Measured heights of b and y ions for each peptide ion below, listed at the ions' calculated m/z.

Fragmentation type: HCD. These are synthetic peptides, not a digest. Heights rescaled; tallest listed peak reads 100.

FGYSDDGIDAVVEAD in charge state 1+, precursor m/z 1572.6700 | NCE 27
685.246 25 b6
742.268 25 b7
855.352 34 b8
970.379 47 b9
1041.416 65 b10
1140.484 100 b11
1239.553 26 b12

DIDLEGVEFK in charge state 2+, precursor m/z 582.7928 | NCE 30
147.113 14 y1
229.118 47 b2
294.181 20 y2
344.145 44 b3
423.224 12 y3
522.292 4 y4
579.314 36 y5
643.293 5 b6
708.356 42 y6
821.440 28 y7
936.467 100 y8

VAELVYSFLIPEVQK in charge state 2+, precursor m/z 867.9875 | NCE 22
147.113 6 y1
171.113 5 b2
275.171 10 y2
300.155 10 b3
413.239 27 b4
503.282 5 y4
512.308 29 b5
600.335 100 y5
675.371 18 b6
713.419 25 y6
826.503 23 y7
909.472 10 b8
973.572 16 y8
1022.556 25 b9
1060.604 30 y9
1135.640 20 b10
1223.667 49 y10
1322.735 11 y11

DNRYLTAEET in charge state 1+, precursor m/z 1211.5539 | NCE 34
120.066 1 y1
230.077 5 b2
249.108 1 y2
378.151 1 y3
386.178 18 b3
449.188 1 y4
549.242 6 b4
550.235 2 y5
662.326 4 b5
663.320 1 y6
763.373 3 b6
826.383 1 y7
834.410 3 b7
963.453 13 b8
982.484 3 y8
1092.496 15 b9
1096.527 100 y9

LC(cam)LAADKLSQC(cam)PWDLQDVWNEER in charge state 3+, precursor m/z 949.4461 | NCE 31
175.119 26 y1
274.122 100 b2
304.162 28 y2
387.206 33 b3
433.204 13 y3
458.243 11 b4
529.280 7 b5
547.247 34 y4
550.792 2 b10++
630.807 2 b11++
644.307 7 b6
733.326 67 y5
772.402 9 b7
793.865 11 y12++
829.887 2 b14++
832.395 51 y6
873.881 3 y13++
885.486 15 b8
947.422 60 y7
950.458 20 b16++
972.518 8 b9
1075.480 46 y8
1100.577 9 b10
1102.016 2 y17++
1159.529 3 y18++
1188.564 41 y9
1195.047 2 y19++
1230.566 5 y20++
1260.608 12 b11
1287.108 4 y21++
1303.591 38 y10
1489.671 10 y11
1586.723 28 y12
1746.754 4 y13
1961.845 2 y15

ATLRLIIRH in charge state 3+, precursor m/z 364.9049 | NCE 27
156.077 9 y1
173.092 6 b2
213.135 1 y3++
221.642 2 b4++
278.184 1 b5++
312.178 4 y2
404.269 5 y6++
425.262 18 y3
442.277 6 b4
460.811 76 y7++
469.319 2 b8++
511.335 100 y8++
538.346 4 y4
555.361 7 b5
651.430 5 y5
668.445 1 b6

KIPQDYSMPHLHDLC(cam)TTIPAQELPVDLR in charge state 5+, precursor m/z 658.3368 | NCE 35
175.119 10 y1
242.186 7 b2
288.203 71 y2
300.179 32 y5++
356.721 2 y6++
403.230 9 y3
467.298 1 b4
485.272 1 y8++
502.298 8 y4
559.280 2 b14+++
569.317 2 y10++
582.325 6 b5
599.351 100 y5
612.624 4 b15+++
646.306 1 b16+++
655.832 1 b11++
679.989 1 b17+++
712.435 9 y6
724.361 1 b12++
745.388 1 b6
781.875 2 b13++
832.420 1 b7
838.417 3 b14++
841.478 8 y7
918.432 2 b15++
963.460 2 b8
968.956 1 b16++
1019.480 5 b17++
1076.022 5 b18++
1137.626 1 y10
1197.572 1 b10
1310.656 1 b11

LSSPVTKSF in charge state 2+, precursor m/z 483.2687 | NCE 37
166.086 92 y1
201.123 50 b2
253.118 20 y2
339.695 99 y6++
357.213 3 b7++
381.213 54 y3
383.211 6 y7++
385.208 20 b4
482.261 100 y4
581.329 41 y5
678.382 49 y6
765.414 10 y7
852.446 8 y8

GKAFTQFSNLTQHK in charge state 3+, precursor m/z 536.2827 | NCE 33
147.113 25 y1
186.124 64 b2
253.142 4 b5++
257.161 20 b3
284.172 66 y2
313.685 8 y5++
317.171 10 b6++
370.706 9 y6++
390.706 4 b7++
404.229 21 b4
412.230 19 y3
414.222 13 y7++
434.222 9 b8++
487.756 15 y8++
491.243 3 b9++
505.277 23 b5
513.278 100 y4
551.786 9 y9++
598.309 15 b11++
602.309 29 y10++
626.362 48 y5
633.336 59 b6
675.844 15 y11++
711.362 26 y12++
740.405 66 y6
780.404 18 b7
827.437 91 y7
867.436 8 b8
974.505 53 y8
981.479 14 b9
1102.564 12 y9
1203.612 8 y10

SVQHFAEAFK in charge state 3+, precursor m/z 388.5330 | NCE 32
147.113 100 y1
183.113 7 y3++
187.108 25 b2
294.181 56 y2
315.166 2 b3
365.218 36 y3
425.216 37 y7++
452.225 4 b4
494.261 23 y4
565.298 47 y5
599.294 3 b5
670.331 3 b6
712.366 71 y6
799.373 3 b7
849.425 14 y7

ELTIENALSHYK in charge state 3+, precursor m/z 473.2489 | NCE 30
147.113 16 y1
243.134 33 b2
267.637 5 y4++
310.176 33 y2
324.179 7 y5++
344.182 8 b3
359.698 6 y6++
416.719 20 y7++
447.235 23 y3
481.241 59 y8++
534.267 100 y4
537.783 43 y9++
588.306 39 y10++
644.848 3 y11++
647.351 53 y5
700.351 4 b6
718.388 36 y6
832.431 49 y7
961.474 64 y8

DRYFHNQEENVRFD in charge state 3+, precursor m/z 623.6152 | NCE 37
134.045 39 y1
219.111 7 y3++
281.113 100 y2
360.167 34 b5++
417.188 32 b6++
481.217 8 b7++
536.283 9 y4
582.267 44 b4
650.326 17 y5
719.326 20 b5
779.368 26 y6
868.400 7 b13++
908.411 24 y7
1036.469 7 y8
1150.512 7 y9